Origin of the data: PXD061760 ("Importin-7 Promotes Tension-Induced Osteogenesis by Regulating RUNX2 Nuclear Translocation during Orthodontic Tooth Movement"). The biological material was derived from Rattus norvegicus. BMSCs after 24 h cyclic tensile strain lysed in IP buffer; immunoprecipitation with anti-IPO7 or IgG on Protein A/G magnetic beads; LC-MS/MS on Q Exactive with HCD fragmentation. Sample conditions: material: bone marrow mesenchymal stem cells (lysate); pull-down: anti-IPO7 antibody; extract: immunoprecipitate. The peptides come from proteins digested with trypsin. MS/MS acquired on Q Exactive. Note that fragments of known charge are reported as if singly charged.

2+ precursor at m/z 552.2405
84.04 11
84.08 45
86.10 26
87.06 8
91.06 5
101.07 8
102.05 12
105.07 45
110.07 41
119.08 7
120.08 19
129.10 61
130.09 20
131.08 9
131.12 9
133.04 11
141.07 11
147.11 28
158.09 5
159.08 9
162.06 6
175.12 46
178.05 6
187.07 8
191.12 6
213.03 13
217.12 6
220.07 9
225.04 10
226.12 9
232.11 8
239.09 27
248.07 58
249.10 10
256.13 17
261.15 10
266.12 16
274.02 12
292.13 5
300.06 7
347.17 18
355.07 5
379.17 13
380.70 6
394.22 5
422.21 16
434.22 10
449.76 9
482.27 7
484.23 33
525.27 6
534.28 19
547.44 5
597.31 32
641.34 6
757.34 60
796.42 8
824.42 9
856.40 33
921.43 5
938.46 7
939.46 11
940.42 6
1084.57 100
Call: SC(cam)VC(cam)LHGDR
Confidence in the match: 0.99
Modified residues: carbamidomethylation on C2 and carbamidomethylation on C4
Monoisotopic mass: 1102.4648 Da
Intensity explained: 35%
Backbone bonds with an ion: 6 of 8
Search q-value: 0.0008
Source protein: ATP-dependent RNA helicase DDX1 (Ddx1, Q641Y8)
Specificity: one end was not made by the enzyme
Residues the ladder does not order: S1-C2, G7-D8
Identified fragments:
84.04 11 unknown
84.08 45 unknown
86.10 26 imm. L/I
87.06 8 unknown
91.06 5 unknown
101.07 8 unknown
102.05 12 unknown
105.07 45 unknown
110.07 41 imm. H
119.08 7 unknown
120.08 19 unknown
129.10 61 unknown
130.09 20 unknown
131.08 9 unknown
131.12 9 unknown
133.04 11 imm. C(cam)
141.07 11 unknown
147.11 28 unknown
158.09 5 y1-NH3
159.08 9 unknown
162.06 6 unknown
175.12 46 y1
178.05 6 unknown
187.07 8 unknown
191.12 6 unknown
213.03 13 unknown
217.12 6 unknown
220.07 9 a2
225.04 10 unknown
226.12 9 unknown
232.11 8 unknown
239.09 27 unknown
248.07 58 b2
249.10 10 unknown
256.13 17 unknown
261.15 10 unknown
266.12 16 unknown
274.02 12 unknown
292.13 5 unknown
300.06 7 unknown
347.17 18 y3
355.07 5 unknown
379.17 13 y6^2+
380.70 6 unknown
394.22 5 unknown
422.21 16 unknown
434.22 10 unknown
449.76 9 unknown
482.27 7 unknown
484.23 33 y4
525.27 6 unknown
534.28 19 unknown
547.44 5 unknown
597.31 32 y5
641.34 6 unknown
757.34 60 y6
796.42 8 unknown
824.42 9 unknown
856.40 33 y7
921.43 5 unknown
938.46 7 unknown
939.46 11 unknown
940.42 6 unknown
1084.57 100 unknown